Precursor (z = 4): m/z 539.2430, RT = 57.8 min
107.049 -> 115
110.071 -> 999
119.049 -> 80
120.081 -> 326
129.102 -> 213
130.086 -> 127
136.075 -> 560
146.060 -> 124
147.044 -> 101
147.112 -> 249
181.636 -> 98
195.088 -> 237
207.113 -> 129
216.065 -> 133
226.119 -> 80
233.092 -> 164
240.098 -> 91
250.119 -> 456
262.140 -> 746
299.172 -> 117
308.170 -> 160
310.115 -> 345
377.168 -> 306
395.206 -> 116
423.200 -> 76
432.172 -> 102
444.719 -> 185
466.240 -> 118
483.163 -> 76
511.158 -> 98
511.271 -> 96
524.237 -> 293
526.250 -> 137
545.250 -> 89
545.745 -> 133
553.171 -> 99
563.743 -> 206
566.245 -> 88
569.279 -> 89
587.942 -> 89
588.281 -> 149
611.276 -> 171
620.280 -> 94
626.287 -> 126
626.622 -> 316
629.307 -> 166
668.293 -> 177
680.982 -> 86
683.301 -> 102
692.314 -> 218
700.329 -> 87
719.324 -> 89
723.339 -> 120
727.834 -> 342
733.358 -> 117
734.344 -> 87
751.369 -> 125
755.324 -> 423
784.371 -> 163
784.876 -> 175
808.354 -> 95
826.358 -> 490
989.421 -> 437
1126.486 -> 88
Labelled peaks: y_1 at 147.112, y_2 at 262.140, y_3 at 377.168, y_4 at 524.237, y_5 at 611.276, y_6 at 668.293, y_7 at 755.324, y_8 at 826.358, y_9 at 989.421, y_10 at 1126.486, y_10++ at 563.743, y_11++ at 620.280, y_13++ at 692.314, y_14++ at 727.834, y_15++ at 784.371, y_17+++ at 587.942, y_18+++ at 626.287, b_13++ at 700.329, y_1-H2O at 129.102, y_1-NH3 at 130.086, y_8-H2O at 808.354, y_13-H2O++ at 683.301, y_14-NH3++ at 719.324, a_2 at 250.119, int(GH) at 195.088, int(GHI) at 308.170, int(DGH) at 310.115, int(GSLH) at 395.206, int(DGHI) at 423.200, Imm-H at 110.071, Imm-F at 120.081, Imm-Y at 136.075, y_17+++ isotope at 588.281, y_15++ isotope at 784.876
Interpretation: NYDGHIAGSLHYASGSFDDK (secure, 99%)
Mods: none; Calculated monoisotopic mass: 2152.9450 Da; Bonds covered: 16 of 19; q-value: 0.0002; Residues the ladder does not order: N1-Y2, G4-H5, G8-S9

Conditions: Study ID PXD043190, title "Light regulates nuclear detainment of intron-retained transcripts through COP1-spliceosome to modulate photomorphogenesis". This one is from Arabidopsis thaliana. Sample details: genotype: DCS3 overexpression (HA tag); treatment: immunoprecipitation bait DCS3 (HA tag). The enzyme used for digestion was trypsin. Instrument used: Orbitrap Fusion. Fragmentation used: HCD.